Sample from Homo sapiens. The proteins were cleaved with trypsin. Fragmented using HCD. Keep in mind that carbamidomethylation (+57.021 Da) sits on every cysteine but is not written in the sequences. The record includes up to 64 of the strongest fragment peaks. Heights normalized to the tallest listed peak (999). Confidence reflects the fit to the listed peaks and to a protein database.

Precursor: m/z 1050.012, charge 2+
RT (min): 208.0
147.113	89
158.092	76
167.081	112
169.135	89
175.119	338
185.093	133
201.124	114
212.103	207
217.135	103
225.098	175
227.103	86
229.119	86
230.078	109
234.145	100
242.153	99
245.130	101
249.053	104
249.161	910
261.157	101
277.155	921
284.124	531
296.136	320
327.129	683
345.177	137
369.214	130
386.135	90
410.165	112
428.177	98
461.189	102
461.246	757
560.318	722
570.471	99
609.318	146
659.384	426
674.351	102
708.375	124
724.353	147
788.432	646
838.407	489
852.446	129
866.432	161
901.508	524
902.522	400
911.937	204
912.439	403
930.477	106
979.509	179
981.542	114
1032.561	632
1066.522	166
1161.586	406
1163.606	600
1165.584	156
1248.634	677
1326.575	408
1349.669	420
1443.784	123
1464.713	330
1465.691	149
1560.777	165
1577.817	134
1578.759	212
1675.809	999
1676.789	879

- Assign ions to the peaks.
  175.12 y1, 461.25 y4, 560.32 y5, 659.38 y6, 788.43 y7, 901.51 y8, 1032.56 y9, 1161.59 y10, 1248.63 y11, 1349.67 y12, 1464.71 y13, 1578.76 y14, 1675.81 y15, 838.41 y15^2, 911.94 y16^2, 277.16 b2, 158.09 y1-17, 724.35 y13-17^2, 249.16 a2, 201.12 internal-EV-28, 212.10 internal-PN, 217.14 internal-FP-28, 229.12 internal-EV, 230.08 internal-ND, 245.13 internal-FP, 327.13 internal-PND, 428.18 internal-PNDT, 912.44 y16^2 M+1

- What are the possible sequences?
  IYFPNDTSEMLEVVANTR
Probability: 99%

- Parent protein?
  Unconventional myosin-VIIb (MYO7B, Q6PIF6), residues 1803 to 1820.